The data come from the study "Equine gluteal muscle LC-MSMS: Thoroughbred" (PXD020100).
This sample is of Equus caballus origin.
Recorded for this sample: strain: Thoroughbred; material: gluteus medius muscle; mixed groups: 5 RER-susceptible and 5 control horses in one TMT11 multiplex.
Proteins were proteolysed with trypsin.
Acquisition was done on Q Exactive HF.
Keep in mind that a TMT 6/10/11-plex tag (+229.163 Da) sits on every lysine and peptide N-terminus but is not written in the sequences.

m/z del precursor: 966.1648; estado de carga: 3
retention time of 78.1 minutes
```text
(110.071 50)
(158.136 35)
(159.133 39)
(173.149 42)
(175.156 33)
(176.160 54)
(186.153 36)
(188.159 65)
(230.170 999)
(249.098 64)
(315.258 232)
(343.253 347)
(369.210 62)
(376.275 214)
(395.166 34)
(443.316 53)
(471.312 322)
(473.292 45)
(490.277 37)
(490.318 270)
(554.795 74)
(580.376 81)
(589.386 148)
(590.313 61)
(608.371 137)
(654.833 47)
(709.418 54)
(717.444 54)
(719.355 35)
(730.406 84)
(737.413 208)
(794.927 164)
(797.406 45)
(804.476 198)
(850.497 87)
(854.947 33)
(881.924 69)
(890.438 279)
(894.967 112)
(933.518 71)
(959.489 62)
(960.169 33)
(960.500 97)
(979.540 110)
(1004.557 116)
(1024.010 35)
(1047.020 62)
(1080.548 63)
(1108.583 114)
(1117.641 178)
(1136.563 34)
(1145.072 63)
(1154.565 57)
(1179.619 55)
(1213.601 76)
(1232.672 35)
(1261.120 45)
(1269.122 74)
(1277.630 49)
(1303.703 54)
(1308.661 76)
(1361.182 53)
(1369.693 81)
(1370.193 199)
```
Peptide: LQHELEEAEERADIAESQVNK
Confidence: 0.50
Could also be: IQHELEEAEERADIAESQVNK (confidence 0.50)
The I/L forms fit the peaks equally well.
Observed mass: 2895.473 Da
Matched peaks for the leading candidate:
110.071 → Imm-H
230.170 → tag ion
315.258 → a1
343.253 → b1
369.210 → b4++
376.275 → y1
395.166 → internal QHE
443.316 → a2
471.312 → b2
473.292 → y2-NH3
490.277 → b6++
490.318 → y2
554.795 → b7++
580.376 → a3
589.386 → y3
590.313 → b8++
608.371 → b3
654.833 → b9++
709.418 → a4
717.444 → y4
719.355 → b10++
730.406 → y11++
737.413 → b4
794.927 → y12++
797.406 → b11++
804.476 → y5
850.497 → b5
881.924 → b13-NH3++
890.438 → b13++
894.967 → y14++
933.518 → y6
959.489 → y15++
960.169 → prec-H2O+++
960.500 → prec-NH3+++
979.540 → b6
1004.557 → y7
1024.010 → y16++
1047.020 → b16++
1080.548 → y17++
1108.583 → b7
1117.641 → y8
1136.563 → y18-NH3++
1145.072 → y18++
1154.565 → b18++
1179.619 → b8
1213.601 → y19++
1232.672 → y9
1261.120 → b20++
1269.122 → y20-NH3++
1277.630 → y20++
1303.703 → y10
1308.661 → b9